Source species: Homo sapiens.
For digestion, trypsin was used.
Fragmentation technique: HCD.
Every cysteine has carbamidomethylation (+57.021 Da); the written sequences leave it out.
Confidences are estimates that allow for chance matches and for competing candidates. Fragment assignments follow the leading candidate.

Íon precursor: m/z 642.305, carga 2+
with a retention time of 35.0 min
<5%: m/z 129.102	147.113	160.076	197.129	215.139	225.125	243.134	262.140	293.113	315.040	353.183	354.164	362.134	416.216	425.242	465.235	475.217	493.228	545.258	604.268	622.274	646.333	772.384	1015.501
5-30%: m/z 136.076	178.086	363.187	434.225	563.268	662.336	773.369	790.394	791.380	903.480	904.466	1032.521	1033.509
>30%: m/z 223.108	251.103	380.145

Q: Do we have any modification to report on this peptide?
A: Yes. Modification entry: deamidation on Q5.

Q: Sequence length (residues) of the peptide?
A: It has 11 residues.

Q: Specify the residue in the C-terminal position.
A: Residue: lysine (K).

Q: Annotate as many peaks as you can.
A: y1 +K at 147.113; y2 +D at 262.140; y3 +T at 363.187; y4 +A at 434.225; y5 +E at 563.268; y6 +V at 662.336; y7 +Q[+0.9840] at 791.380; y8 +I at 904.466; y9 +E at 1033.509; b2 +SY at 251.103; b3 +E at 380.145; b4 +I at 493.228; b5 +Q[+0.9840] at 622.274; y1-H2O at 129.102; y4-H2O at 416.216; y5-H2O at 545.258; y7-H2O at 773.369; y9-H2O at 1015.501; b3-H2O at 362.134; b4-H2O at 475.217; b5-H2O at 604.268; a2 at 223.108; a4 at 465.235; int. EI-CO at 215.139; int. EI-H2O at 225.125; int. EI at 243.134; int. YE at 293.113; Imm-Y at 136.076

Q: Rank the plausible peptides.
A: SYEIQ[+0.9840]VEATDK (prob. 99%)